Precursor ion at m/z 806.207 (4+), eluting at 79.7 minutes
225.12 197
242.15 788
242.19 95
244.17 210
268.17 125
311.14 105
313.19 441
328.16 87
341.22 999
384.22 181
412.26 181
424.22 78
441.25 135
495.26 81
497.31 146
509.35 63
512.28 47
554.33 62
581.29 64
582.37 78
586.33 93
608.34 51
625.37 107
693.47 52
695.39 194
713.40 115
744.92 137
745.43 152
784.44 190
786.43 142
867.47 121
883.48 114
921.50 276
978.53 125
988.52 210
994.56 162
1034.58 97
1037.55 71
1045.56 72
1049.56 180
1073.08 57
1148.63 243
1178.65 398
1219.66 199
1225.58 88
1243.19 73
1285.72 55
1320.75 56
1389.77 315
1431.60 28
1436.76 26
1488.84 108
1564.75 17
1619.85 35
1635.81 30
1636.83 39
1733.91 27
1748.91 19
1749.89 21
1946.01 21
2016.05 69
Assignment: IQAQLALKPGLIGNANMVGLANLHAMGIAPPK
Posterior probability: 0.99
Modified residues: none
Chemical formula: C144H245N41O38S2
Explained intensity: 75%
Cleavages seen: 20 of 31
Source protein: U4/U6 small nuclear ribonucleoprotein Prp3 (Prpf3, Q922U1)
Taxon: Mus musculus
Order taken from the database: I1-Q2, L7-K8, P9-I12, G13-A15, N16-M17, G19-L20, G27-I28, P31-K32
Fragment matches: 225.12: b2-NH3 | 242.15: b2 | 242.19: int(LK) | 244.17: y2 | 268.17: int(PGL) | 313.19: b3 | 328.16: int(QAQ) | 341.22: y3 | 384.22: int(AQLA) | 412.26: y4 | 424.22: b4-NH3 | 441.25: b4 | 554.33: b5 | 582.37: y6 | 608.34: b6-NH3 | 625.37: b6 | 695.39: y14++ | 713.40: y7 | 744.92: y15++ | 745.43: y15++ isotope | 784.44: y8 | 867.47: y17++ | 921.50: y9 | 988.52: y20++ | 1034.58: y10 | 1148.63: y11 | 1178.65: y24++ | 1219.66: y12 | 1389.77: y14 | 1488.84: y15 | 1733.91: y17

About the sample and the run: The origin of the sample is Mus musculus. Experimental condition: material: nuclear extract; extract: GFP-trap immunoprecipitate. Protein digestion was performed with trypsin. Setup: Q Exactive HF-X, HCD.